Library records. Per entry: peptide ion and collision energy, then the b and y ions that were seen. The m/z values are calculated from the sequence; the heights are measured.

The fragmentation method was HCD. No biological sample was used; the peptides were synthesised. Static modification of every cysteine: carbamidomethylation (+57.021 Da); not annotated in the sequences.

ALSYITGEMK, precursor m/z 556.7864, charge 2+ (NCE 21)
```
147.113; 2 [y1]
185.128; 50 [b2]
272.160; 15 [b3]
278.153; 3 [y2]
421.210; 1 [y7++]
435.224; 5 [b4]
464.726; 10 [y8++]
521.268; 6 [y9++]
565.265; 21 [y5]
649.356; 3 [b6]
678.349; 26 [y6]
841.412; 21 [y7]
928.444; 100 [y8]
```

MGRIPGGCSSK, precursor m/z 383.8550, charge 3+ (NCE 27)
```
147.113; 4 [y1]
189.069; 1 [b2]
229.631; 1 [b4++]
234.145; 4 [y2]
241.107; 1 [y4++]
269.618; 1 [y5++]
278.157; 1 [b5++]
306.668; 1 [b6++]
321.177; 4 [y3]
335.179; 1 [b7++]
345.170; 6 [b3]
346.655; 6 [y7++]
403.197; 1 [y8++]
415.194; 1 [b8++]
458.254; 7 [b4]
458.710; 1 [b9++]
481.208; 1 [y4]
481.248; 1 [y9++]
509.759; 100 [y10++]
538.229; 4 [y5]
595.250; 12 [y6]
612.329; 1 [b6]
669.350; 1 [b7]
692.303; 8 [y7]
805.387; 1 [y8]
829.381; 1 [b8]
```

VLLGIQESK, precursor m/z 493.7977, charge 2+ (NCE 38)
```
147.113; 40 [y1]
213.160; 81 [b2]
234.145; 32 [y2]
363.187; 28 [y3]
491.246; 32 [y4]
604.330; 19 [y5]
661.352; 100 [y6]
774.436; 96 [y7]
887.520; 12 [y8]
```

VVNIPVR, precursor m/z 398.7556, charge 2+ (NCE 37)
```
175.119; 42 [y1]
199.144; 23 [b2]
274.187; 4 [y2]
313.187; 10 [b3]
371.240; 62 [y3]
484.324; 19 [y4]
598.367; 100 [y5]
697.436; 22 [y6]
```

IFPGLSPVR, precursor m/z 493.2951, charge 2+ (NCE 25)
```
175.119; 1 [y1]
261.160; 8 [b2]
274.187; 1 [y2]
358.213; 1 [b3]
363.219; 100 [y7++]
371.240; 1 [y3]
415.234; 1 [b4]
436.753; 5 [y8++]
458.272; 3 [y4]
528.318; 1 [b5]
571.356; 2 [y5]
628.378; 5 [y6]
725.430; 34 [y7]
872.499; 1 [y8]
```

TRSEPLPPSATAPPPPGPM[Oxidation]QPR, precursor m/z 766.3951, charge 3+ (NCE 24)
```
391.214; 1 [b7++]
439.740; 1 [b8++]
448.226; 11 [y8++]
483.256; 1 [b9++]
496.753; 8 [y9++]
545.279; 100 [y10++]
569.299; 4 [b11++]
580.798; 3 [y11++]
604.817; 5 [b12++]
653.344; 6 [b13++]
684.367; 10 [b6]
701.870; 3 [b14++]
798.393; 2 [y7]
807.409; 2 [y16++]
895.445; 5 [y8]
992.498; 9 [y9]
1036.542; 1 [b10]
1089.551; 29 [y10]
1137.590; 3 [b11]
1208.627; 44 [b12]
```

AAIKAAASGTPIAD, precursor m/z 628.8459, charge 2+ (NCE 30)
```
134.045; 11 [y1]
143.081; 5 [b2]
205.082; 42 [y2]
256.166; 5 [b3]
318.166; 3 [y3]
342.706; 1 [b8++]
371.216; 2 [b9++]
384.261; 4 [b4]
415.219; 100 [y4]
421.740; 22 [b10++]
455.298; 10 [b5]
470.267; 21 [b11++]
516.266; 5 [y5]
526.335; 15 [b6]
526.809; 8 [b12++]
562.327; 5 [b13++]
597.372; 19 [b7]
660.320; 3 [y7]
684.404; 11 [b8]
731.357; 2 [y8]
741.425; 10 [b9]
842.473; 94 [b10]
873.431; 1 [y10]
939.526; 2 [b11]
1001.526; 2 [y11]
1052.610; 14 [b12]
1114.610; 1 [y12]
```

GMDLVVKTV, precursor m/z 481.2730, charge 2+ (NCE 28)
```
118.086; 19 [y1]
189.069; 50 [b2]
219.134; 33 [y2]
273.186; 3 [y5++]
304.096; 100 [b3]
347.229; 68 [y3]
417.180; 28 [b4]
446.297; 60 [y4]
516.249; 18 [b5]
545.366; 63 [y5]
615.317; 7 [b6]
658.450; 32 [y6]
773.477; 68 [y7]
844.460; 18 [b8]
```

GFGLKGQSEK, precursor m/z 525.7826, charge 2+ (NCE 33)
```
147.113; 73 [y1]
205.097; 46 [b2]
262.119; 70 [b3]
276.155; 10 [y2]
338.685; 15 [y6++]
363.187; 9 [y3]
395.227; 23 [y7++]
423.738; 100 [y8++]
497.272; 53 [y9++]
548.267; 98 [y5]
676.362; 99 [y6]
688.378; 11 [b7]
775.410; 9 [b8]
846.468; 92 [y8]
904.452; 19 [b9]
```

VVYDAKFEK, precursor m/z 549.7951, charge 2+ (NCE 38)
```
147.113; 48 [y1]
199.144; 29 [b2]
276.155; 37 [y2]
311.682; 1 [y5++]
423.224; 42 [y3]
450.727; 8 [y7++]
500.261; 4 [y8++]
548.271; 1 [b5]
551.319; 18 [y4]
622.356; 38 [y5]
737.383; 100 [y6]
900.446; 52 [y7]
999.515; 7 [y8]
```

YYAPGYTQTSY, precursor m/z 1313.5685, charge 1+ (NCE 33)
```
182.081; 11 [y1]
269.113; 15 [y2]
327.134; 38 [b2]
370.161; 13 [y3]
398.171; 14 [b3]
495.224; 1 [b4]
498.219; 11 [y4]
552.245; 14 [b5]
599.267; 11 [y5]
715.309; 7 [b6]
762.330; 2 [y6]
816.356; 3 [b7]
819.352; 2 [y7]
916.405; 100 [y8]
944.415; 2 [b8]
987.442; 14 [y9]
1045.463; 1 [b9]
```

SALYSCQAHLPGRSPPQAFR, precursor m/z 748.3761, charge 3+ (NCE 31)
```
159.076; 15 [b2]
175.119; 7 [y1]
272.160; 28 [b3]
435.224; 3 [b4]
508.275; 3 [y9++]
556.802; 43 [y10++]
613.344; 18 [y11++]
681.873; 15 [y12++]
715.389; 6 [y6]
717.392; 15 [y13++]
721.354; 3 [b13++]
781.421; 13 [y14++]
802.421; 3 [y7]
861.436; 28 [y15++]
861.923; 35 [b16++]
881.382; 2 [b8]
904.952; 100 [y16++]
986.484; 69 [y17++]
1018.441; 3 [b9]
1043.026; 15 [y18++]
1131.525; 4 [b10]
```

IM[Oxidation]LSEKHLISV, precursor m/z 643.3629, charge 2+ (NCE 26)
```
118.086; 2 [y1]
205.118; 23 [y2]
261.127; 47 [b2]
318.202; 12 [y3]
374.211; 12 [b3]
428.223; 10 [b7++]
461.243; 3 [b4]
484.765; 64 [b8++]
513.303; 5 [y9++]
541.307; 100 [b9++]
584.823; 44 [b10++]
586.821; 25 [y10++]
696.440; 6 [y6]
825.483; 4 [y7]
855.439; 6 [b7]
912.515; 22 [y8]
968.523; 23 [b8]
1025.599; 39 [y9]
1081.607; 9 [b9]
1172.634; 3 [y10]
```

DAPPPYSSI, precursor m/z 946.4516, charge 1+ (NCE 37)
```
132.102; 1 [y1]
187.071; 3 [b2]
219.134; 4 [y2]
284.124; 5 [b3]
306.166; 2 [y3]
381.177; 2 [b4]
469.229; 3 [y4]
566.282; 23 [y5]
663.335; 100 [y6]
760.388; 19 [y7]
```